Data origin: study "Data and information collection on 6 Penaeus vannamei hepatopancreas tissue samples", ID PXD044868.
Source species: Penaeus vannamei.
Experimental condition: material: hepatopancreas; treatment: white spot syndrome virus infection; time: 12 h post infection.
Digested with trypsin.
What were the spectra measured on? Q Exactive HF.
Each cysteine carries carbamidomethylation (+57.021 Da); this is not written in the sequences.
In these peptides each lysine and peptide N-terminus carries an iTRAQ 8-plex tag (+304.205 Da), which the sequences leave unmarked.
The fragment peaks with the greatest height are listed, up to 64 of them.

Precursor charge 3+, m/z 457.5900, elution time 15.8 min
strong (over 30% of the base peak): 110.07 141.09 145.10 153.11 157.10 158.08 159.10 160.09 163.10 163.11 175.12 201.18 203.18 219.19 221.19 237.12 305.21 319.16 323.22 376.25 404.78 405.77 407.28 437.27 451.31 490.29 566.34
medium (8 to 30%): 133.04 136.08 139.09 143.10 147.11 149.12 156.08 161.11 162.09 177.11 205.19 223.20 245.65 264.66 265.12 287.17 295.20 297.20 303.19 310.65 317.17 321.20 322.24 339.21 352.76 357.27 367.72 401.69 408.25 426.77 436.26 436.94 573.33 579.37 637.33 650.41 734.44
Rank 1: ANM(ox)PADK
Est. probability: 98%
Modified residues: oxidation on M3 | Elemental formula: C44[13C]14H99N15[15N]2O18S | Mass error: -0.2 ppm | Matched intensity: 18% | Bonds covered: 5 of 6 | Protein's organism: Penaeus vannamei | Measured neutral mass: 1369.748 Da
Annotation:
490.29 b2
451.31 y1
566.34 y2
305.21 cleaved tag
376.25 b1
734.44 y4
637.33 b3
436.26 prec-CH4SO 3+
367.72 y4 2+